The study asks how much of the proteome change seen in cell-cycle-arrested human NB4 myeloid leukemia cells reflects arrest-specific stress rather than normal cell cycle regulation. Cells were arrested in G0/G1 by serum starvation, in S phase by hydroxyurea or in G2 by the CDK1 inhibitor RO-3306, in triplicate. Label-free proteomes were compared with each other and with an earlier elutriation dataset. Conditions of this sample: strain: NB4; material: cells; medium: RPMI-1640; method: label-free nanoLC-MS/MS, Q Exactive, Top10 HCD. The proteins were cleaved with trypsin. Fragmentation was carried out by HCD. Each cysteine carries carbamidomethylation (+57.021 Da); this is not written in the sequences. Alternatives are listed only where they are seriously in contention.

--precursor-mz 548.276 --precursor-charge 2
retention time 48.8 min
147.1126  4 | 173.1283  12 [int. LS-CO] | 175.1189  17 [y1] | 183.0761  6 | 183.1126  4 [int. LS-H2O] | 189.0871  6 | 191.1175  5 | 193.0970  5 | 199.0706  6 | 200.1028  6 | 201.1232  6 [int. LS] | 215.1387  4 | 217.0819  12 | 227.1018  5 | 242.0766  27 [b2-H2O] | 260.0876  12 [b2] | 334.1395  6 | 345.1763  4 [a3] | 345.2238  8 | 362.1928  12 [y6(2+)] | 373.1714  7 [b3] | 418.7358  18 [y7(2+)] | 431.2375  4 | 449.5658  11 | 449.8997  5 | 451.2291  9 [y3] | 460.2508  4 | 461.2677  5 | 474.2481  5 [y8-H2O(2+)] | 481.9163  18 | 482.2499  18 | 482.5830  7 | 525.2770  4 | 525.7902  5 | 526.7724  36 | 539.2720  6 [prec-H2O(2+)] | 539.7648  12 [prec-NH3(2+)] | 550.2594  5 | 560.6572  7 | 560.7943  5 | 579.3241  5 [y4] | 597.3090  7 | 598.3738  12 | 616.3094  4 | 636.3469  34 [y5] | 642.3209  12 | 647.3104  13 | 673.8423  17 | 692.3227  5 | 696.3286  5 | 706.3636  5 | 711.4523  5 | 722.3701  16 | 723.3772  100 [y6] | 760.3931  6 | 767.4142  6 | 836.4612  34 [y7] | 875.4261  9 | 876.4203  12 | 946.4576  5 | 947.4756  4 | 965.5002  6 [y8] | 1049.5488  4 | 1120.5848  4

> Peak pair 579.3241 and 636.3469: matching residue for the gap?
Difference 57.0228, in line with glycine (G) (residue mass 57.0215).

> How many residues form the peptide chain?
Residues: 9.

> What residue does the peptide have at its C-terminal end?
R, arginine.

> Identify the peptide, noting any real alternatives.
{"(+43.01)-SELSGKFER": "99%"}
Likely also present: AQPPEAGPQGLHDLGR (3+), giving 200.1028 (b2), 345.2238 (y3), 460.2508 (y4), 597.3090 (y5), 767.4142 (y7), 876.4203 (b9), 1049.5488 (y10), 1120.5848 (y11)